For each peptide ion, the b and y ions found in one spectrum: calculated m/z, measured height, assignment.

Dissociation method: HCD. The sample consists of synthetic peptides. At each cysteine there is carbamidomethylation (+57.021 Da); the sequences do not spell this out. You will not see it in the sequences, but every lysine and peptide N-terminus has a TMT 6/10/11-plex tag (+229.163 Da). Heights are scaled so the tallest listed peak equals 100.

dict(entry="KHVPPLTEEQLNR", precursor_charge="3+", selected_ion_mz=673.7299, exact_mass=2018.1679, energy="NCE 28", mz=[175.12,294.22,362.75,412.28,460.81,530.30,550.29,565.88,587.43,598.82,659.35,680.92,724.49,745.44,788.39,809.47,823.56,889.44,923.04,1002.52,1099.57,1196.63], intensity=[3,2,23,100,7,2,3,3,3,72,3,2,8,2,1,1,24,3,1,2,5,28], ion=["y(1)","b(1)(2+)","b(2)(2+)","b(3)(2+)","b(4)(2+)","y(4)","y(9)(2+)","b(6)(2+)","b(1)","y(10)(2+)","y(5)","b(8)(2+)","b(2)","b(9)(2+)","y(6)","b(10)(2+)","b(3)","y(7)","b(12)(2+)","y(8)","y(9)","y(10)"])

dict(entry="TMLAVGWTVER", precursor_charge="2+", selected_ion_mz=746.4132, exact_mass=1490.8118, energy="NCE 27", mz=[175.12,304.16,331.22,462.26,504.28,575.34,646.38,690.36,802.47,846.45,917.48,988.55,1030.57,1089.60,1161.61,1317.71], intensity=[100,5,44,36,7,40,40,6,21,18,25,8,15,12,22,26], ion=["y(1)","y(2)","b(1)","b(2)","y(4)","b(3)","b(4)","y(5)","b(6)","y(7)","y(8)","b(7)","y(9)","b(8)","y(10)","b(10)"])

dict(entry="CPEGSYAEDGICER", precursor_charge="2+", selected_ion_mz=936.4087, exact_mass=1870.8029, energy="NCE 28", mz=[175.12,304.16,390.20,464.19,616.30,634.30,673.32,741.81,749.32,760.35,878.37,923.41,949.40,994.45,1112.47,1123.49,1199.50,1238.52,1256.52,1295.54,1408.63,1482.62,1697.70], intensity=[19,3,93,3,18,100,4,8,10,6,3,7,5,5,3,7,2,33,9,3,3,23,1], ion=["y(1)","y(2)","b(1)","y(3)","b(3)","y(5)","b(4)","y(13)(2+)","y(6)","b(5)","y(7)","b(6)","y(8)","b(7)","y(9)","b(8)","y(10)","b(9)","y(11)","b(10)","b(11)","y(13)","b(13)"])

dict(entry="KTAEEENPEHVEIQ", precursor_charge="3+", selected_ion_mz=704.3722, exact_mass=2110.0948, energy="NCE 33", mz=[147.08,260.16,380.26,444.78,488.27,509.30,573.82,625.33,630.85,679.37,743.89,812.42,861.96,926.48], intensity=[20,16,4,6,2,8,16,4,69,4,100,16,4,6], ion=["y(1)","y(2)","b(3)(2+)","b(4)(2+)","y(4)","b(5)(2+)","b(6)(2+)","y(5)","b(7)(2+)","b(8)(2+)","b(9)(2+)","b(10)(2+)","b(11)(2+)","b(12)(2+)"])

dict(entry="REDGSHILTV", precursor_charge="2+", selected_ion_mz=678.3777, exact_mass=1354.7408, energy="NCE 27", mz=[219.13,332.22,456.23,512.77,515.31,569.31,582.36,619.84,630.34,726.41,774.39,911.45,1024.54,1137.62], intensity=[4,1,28,69,1,100,2,45,13,7,1,5,4,2], ion=["y(2)","y(3)","b(6)(2+)","b(7)(2+)","b(2)","b(8)(2+)","y(5)","b(9)(2+)","b(3)","y(7)","b(5)","b(6)","b(7)","b(8)"])

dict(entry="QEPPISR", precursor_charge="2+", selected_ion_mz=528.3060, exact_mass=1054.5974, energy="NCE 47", mz=[175.12,262.15,358.23,472.29,487.27,569.34,584.32,681.38,698.38], intensity=[50,9,43,7,100,80,29,3,3], ion=["y(1)","y(2)","b(1)","y(4)","b(2)","y(5)","b(3)","b(4)","y(6)"])

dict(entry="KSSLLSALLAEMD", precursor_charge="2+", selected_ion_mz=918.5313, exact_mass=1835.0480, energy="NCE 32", mz=[134.04,265.09,394.13,465.16,537.85,573.37,578.25,587.43,629.91,686.45,721.97,786.49,852.01,874.58,987.66,1074.69,1145.73,1258.81,1371.90,1442.93], intensity=[3,10,1,1,18,72,1,2,100,49,26,18,1,2,3,2,4,5,2,1], ion=["y(1)","y(2)","y(3)","y(4)","b(6)(2+)","b(7)(2+)","y(5)","b(1)","b(8)(2+)","b(9)(2+)","b(10)(2+)","b(11)(2+)","b(12)(2+)","b(4)","b(5)","b(6)","b(7)","b(8)","b(9)","b(10)"])

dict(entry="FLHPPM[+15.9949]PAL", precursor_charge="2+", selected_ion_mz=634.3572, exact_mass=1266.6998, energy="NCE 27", mz=[203.14,300.19,362.72,377.24,411.25,447.23,484.76,490.32,533.29,544.28,568.81,627.38,641.33,724.43,968.52], intensity=[1,18,4,4,1,1,58,13,4,4,34,100,61,4,7], ion=["y(2)","y(3)","b(4)(2+)","b(1)","b(5)(2+)","y(4)","b(6)(2+)","b(2)","b(7)(2+)","y(5)","b(8)(2+)","b(3)","y(6)","b(4)","b(6)"])

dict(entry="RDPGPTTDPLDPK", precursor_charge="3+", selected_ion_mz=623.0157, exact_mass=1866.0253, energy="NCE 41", mz=[193.64,237.17,251.15,328.19,376.28,376.72,386.27,427.24,457.26,473.33,477.76,501.30,535.28,583.80,588.36,640.35,655.37,697.86,701.44,798.49,954.52,1069.55], intensity=[2,2,6,4,20,2,7,3,1,100,3,14,29,2,7,2,2,2,2,5,1,7], ion=["b(1)(2+)","y(2)(2+)","b(2)(2+)","b(4)(2+)","y(1)","b(5)(2+)","b(1)","b(6)(2+)","y(6)(2+)","y(2)","b(7)(2+)","b(2)","b(8)(2+)","b(9)(2+)","y(3)","b(10)(2+)","b(4)","b(11)(2+)","y(4)","y(5)","b(7)","b(8)"])

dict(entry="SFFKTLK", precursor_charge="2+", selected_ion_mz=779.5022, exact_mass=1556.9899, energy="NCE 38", mz=[317.20,376.28,464.27,474.34,484.80,489.36,535.33,547.87,590.41,591.87,611.34,621.40,947.67,968.60,1069.64,1094.73,1182.73,1241.80], intensity=[61,100,43,15,10,47,16,22,57,14,34,44,26,47,29,24,22,17], ion=["b(1)","y(1)","b(2)","y(4)(2+)","b(4)(2+)","y(2)","b(5)(2+)","y(5)(2+)","y(3)","b(6)(2+)","b(3)","y(6)(2+)","y(4)","b(4)","b(5)","y(5)","b(6)","y(6)"])

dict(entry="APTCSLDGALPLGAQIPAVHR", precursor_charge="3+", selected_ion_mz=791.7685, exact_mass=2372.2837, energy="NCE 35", mz=[175.12,301.21,312.18,499.31,579.34,579.84,659.34,692.42,746.37,820.48,859.45,891.52,948.54,974.48,1031.50,1061.62,1102.54,1158.67,1215.62,1271.76,1425.76], intensity=[32,20,2,10,54,10,15,12,34,15,7,10,46,17,27,15,51,100,24,5,12], ion=["y(1)","b(1)","y(2)","b(3)","y(5)","y(11)(2+)","b(4)","y(6)","b(5)","y(7)","b(6)","y(8)","y(9)","b(7)","b(8)","y(10)","b(9)","y(11)","b(10)","y(12)","b(12)"])

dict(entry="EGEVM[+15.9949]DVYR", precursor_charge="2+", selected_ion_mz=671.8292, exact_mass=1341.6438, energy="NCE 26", mz=[175.12,338.18,359.21,416.23,437.25,545.28,552.28,644.35,699.31,791.38,798.38,906.41,984.45,1005.48,1168.54], intensity=[34,6,21,5,100,21,3,10,3,5,9,65,14,20,18], ion=["y(1)","y(2)","b(1)","b(2)","y(3)","b(3)","y(4)","b(4)","y(5)","b(5)","y(6)","b(6)","y(8)","b(7)","b(8)"])

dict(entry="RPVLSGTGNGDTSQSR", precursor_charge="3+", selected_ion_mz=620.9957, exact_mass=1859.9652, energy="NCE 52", mz=[175.12,193.64,242.17,262.15,291.70,348.24,386.27,390.21,391.76,420.27,470.79,477.24,483.32,499.30,556.32,578.29,582.39,584.84,642.35,693.32,695.48,750.34,839.53,921.40], intensity=[100,10,13,35,21,12,39,20,16,15,11,40,11,16,16,90,19,6,12,15,7,18,9,11], ion=["y(1)","b(1)(2+)","b(2)(2+)","y(2)","b(3)(2+)","b(4)(2+)","b(1)","y(3)","b(5)(2+)","b(6)(2+)","b(7)(2+)","y(4)","b(2)","b(8)(2+)","b(9)(2+)","y(5)","b(3)","b(10)(2+)","b(11)(2+)","y(6)","b(4)","y(7)","b(6)","y(9)"])